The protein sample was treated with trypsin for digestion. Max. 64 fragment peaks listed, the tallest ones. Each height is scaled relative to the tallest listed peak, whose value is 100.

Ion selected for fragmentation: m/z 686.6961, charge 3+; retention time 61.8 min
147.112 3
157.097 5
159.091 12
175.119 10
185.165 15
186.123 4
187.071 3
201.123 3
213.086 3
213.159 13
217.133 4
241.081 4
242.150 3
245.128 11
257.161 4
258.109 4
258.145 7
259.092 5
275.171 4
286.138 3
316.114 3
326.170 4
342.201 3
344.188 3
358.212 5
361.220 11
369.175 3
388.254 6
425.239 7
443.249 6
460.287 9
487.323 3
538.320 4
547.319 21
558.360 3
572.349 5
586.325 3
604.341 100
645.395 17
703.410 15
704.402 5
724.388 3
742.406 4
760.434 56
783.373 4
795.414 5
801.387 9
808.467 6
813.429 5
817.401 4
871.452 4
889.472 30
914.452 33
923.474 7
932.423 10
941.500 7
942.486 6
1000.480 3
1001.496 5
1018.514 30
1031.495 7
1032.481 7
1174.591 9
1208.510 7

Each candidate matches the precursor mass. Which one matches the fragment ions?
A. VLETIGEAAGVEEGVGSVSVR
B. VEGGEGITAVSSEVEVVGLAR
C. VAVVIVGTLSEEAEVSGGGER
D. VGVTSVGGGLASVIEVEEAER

Candidate A: VLETIGEAAGVEEGVGSVSVR. The b and y ion matches total 14 for A, 3 for B, 1 for C and 2 for D.

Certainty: high
Ion assignments: 157.097 is int GV, 175.119 is y(1)+, 185.165 is a(2)+, 187.071 is int GE, 213.159 is b(2)+, 241.081 is int EE-H2O, 257.161 is y(2)-NH3+, 258.109 is int GEA, 259.092 is int EE, 286.138 is int GVE, 316.114 is int EEG, 342.201 is b(3)+, 344.188 is y(3)-NH3+, 361.220 is y(3)+, 425.239 is b(4)-H2O+, 443.249 is b(4)+, 460.287 is y(4)+, 538.320 is b(5)-H2O+, 547.319 is y(5)+, 586.325 is y(6)-H2O+, 604.341 is y(6)+, 703.410 is y(7)+, 724.388 is b(7)-H2O+, 760.434 is y(8)+, 813.429 is b(8)+, 889.472 is y(9)+, 914.452 is y(19)-H2O++, 941.500 is b(10)+, 1001.496 is y(10)-NH3+, 1018.514 is y(10)+
Looks chimeric with: SFHASLTGMVLPNDDINVK [z=3] - 147.112 is y(1)+, 801.387 is b(8)+, 817.401 is y(7)+, 932.423 is b(9)+, 1031.495 is b(10)+